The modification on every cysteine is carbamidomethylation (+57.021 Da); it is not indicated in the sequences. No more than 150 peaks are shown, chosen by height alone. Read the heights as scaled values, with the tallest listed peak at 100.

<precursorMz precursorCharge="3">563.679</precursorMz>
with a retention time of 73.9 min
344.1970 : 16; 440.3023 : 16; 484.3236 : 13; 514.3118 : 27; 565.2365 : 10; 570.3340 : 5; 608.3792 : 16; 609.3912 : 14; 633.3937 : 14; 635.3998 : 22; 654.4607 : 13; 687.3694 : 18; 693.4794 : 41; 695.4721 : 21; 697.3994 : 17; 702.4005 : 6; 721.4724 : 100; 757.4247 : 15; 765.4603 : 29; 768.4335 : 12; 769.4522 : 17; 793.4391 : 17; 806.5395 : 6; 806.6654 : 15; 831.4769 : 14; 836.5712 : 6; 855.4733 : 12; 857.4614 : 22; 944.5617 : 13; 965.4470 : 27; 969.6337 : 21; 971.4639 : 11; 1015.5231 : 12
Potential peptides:
#1 RLGIPAIIVADGPAGLR, strong, 90%
PTMs: none
Formula: C76H133N23O20
Explained intensity: 31%
Bond coverage: 5 of 16
Assignments: 721.4724 [b(7)]; 693.4794 [a(7)]; 440.3023 [b(4)]; 608.3792 [b(6)]; 855.4733 [y(9)]; 570.3340 [y(6)]

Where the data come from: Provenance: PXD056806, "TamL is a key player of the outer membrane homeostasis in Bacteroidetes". Derived from Flavobacterium johnsoniae. Sample conditions: medium: CYE medium. Enzyme used for proteolysis: trypsin. What were the spectra measured on? timsTOF Pro.